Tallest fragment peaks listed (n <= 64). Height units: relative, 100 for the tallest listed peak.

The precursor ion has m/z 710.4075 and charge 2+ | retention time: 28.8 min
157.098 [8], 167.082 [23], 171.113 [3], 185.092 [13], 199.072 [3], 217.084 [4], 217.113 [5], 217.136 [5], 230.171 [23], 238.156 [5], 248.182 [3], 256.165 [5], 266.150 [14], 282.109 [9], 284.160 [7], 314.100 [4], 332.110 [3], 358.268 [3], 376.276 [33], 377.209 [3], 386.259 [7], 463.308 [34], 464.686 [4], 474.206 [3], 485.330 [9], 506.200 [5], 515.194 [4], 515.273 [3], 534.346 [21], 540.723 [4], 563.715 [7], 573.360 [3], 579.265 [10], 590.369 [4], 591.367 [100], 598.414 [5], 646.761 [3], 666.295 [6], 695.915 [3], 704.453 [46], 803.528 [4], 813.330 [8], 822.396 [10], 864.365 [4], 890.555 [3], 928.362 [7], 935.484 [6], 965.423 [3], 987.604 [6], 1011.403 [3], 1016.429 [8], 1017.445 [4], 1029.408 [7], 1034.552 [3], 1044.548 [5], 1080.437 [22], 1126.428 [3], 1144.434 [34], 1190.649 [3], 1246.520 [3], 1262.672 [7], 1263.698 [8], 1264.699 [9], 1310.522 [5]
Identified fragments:
| m/z | ion |
|---|---|
| 230.171 | tag ion |
| 358.268 | a2 |
| 376.276 | y1 |
| 386.259 | b2 |
| 485.330 | b3 |
| 598.414 | b4 |
| 822.396 | y6 |
| 935.484 | y7 |
| 1034.552 | y8 |
Match: (+229.16)-GVVLGGC(+57.02)GDK(+229.16)
Certainty: 90%
Chemical formula: C55[13C]8H108N14[15N]2O18S | Calculated monoisotopic mass: 1418.7957 Da | Share of listed intensity explained: 15% | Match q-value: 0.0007 | Protein match: 4-aminobutyrate aminotransferase, mitochondrial (Abat, P50554) | Species: Rattus norvegicus
Likely interfering peptide: (+229.16)-M(+15.99)SDSM(+15.99)DTDPSVLGASK(+229.16) [z=3] - y2 463.308, y3 534.346, b3 579.265, y4 591.367, b4 666.295, y5 704.453, b5 813.330, y7 890.555, b6 928.362, y8 987.604, b7 1029.408, b8 1144.434

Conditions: Sample organism: Rattus norvegicus. Recorded for this sample: material: adenohypophysis; multiplexed conditions: negative control and GnRH (gonadorelin) treated. Enzyme: trypsin. Measured on Q Exactive HF (HCD).